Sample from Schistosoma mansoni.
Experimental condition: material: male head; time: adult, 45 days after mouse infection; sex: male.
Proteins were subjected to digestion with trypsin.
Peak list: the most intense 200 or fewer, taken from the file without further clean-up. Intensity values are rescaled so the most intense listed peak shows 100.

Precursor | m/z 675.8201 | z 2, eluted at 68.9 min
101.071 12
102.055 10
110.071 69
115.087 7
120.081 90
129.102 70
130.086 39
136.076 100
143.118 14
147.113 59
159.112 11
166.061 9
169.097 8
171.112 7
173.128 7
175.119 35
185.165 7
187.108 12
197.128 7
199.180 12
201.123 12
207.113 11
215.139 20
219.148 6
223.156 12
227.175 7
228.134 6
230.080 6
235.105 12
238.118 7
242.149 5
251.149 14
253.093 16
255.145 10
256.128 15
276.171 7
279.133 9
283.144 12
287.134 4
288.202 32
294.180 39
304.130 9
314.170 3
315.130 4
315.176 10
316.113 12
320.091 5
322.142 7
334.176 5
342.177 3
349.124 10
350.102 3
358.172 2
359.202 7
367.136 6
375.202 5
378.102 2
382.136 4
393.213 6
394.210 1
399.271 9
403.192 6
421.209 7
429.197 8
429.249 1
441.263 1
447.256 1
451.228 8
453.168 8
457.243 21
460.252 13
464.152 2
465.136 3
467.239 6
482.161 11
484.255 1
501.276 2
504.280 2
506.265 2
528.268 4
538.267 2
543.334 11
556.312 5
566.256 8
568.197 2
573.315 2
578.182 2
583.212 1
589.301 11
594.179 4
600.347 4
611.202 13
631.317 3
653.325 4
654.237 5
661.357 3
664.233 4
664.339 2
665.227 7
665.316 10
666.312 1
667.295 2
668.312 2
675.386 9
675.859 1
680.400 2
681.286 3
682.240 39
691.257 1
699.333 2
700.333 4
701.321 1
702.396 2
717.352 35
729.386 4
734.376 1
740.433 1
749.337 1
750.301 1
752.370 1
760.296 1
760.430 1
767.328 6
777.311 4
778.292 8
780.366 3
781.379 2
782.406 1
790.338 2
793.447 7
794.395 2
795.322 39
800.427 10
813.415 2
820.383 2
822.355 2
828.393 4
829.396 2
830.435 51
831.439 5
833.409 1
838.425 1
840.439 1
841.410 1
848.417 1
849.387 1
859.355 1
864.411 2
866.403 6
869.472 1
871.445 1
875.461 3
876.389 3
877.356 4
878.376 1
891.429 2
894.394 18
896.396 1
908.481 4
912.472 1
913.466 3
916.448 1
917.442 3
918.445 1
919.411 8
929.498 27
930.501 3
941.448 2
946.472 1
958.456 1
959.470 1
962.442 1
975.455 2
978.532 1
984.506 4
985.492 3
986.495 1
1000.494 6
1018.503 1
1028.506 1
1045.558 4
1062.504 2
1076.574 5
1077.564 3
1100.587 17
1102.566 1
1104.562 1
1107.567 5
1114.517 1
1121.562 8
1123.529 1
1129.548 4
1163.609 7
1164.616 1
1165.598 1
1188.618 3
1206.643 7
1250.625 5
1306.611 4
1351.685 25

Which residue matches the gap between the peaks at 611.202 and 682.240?
Between the peaks lies a gap of 71.038, matching alanine (A), for which the residue mass is 71.037.

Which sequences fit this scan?
- NDHDEALVYFK (prob. 0.99)

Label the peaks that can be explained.
- Imm-E, 102.055
- Imm-H, 110.071
- Imm-F, 120.081
- y1-H2O, 129.102
- y1-NH3, 130.086
- Imm-Y, 136.076
- y1, 147.113
- b2, 230.080
- int DH, 253.093
- y2-H2O, 276.171
- y2, 294.180
- int EAL, 314.170
- int DEA, 316.113
- b3-H2O, 349.124
- b3, 367.136
- int HDE, 382.136
- int DEAL, 429.197
- y3, 457.243
- b4-H2O, 464.152
- b4-NH3, 465.136
- b4, 482.161
- y4, 556.312
- a5, 583.212
- b5-NH3, 594.179
- b5, 611.202
- b6-H2O, 664.233
- b6, 682.240
- y6, 740.433
- a7, 767.328
- b7-H2O, 777.311
- b7-NH3, 778.292
- b7, 795.322
- a8, 866.403
- y7, 869.472
- b8-H2O, 876.389
- b8-NH3, 877.356
- b8, 894.394
- y8, 984.506
- y9, 1121.562
Probably mixed in: VSSFVIQETSPR (2+), giving y1 175.119, b2 187.108, y3 359.202, b4 421.209, y4 460.252, y6 717.352, y7 830.435, y8 929.498, y9 1076.574, y10 1163.609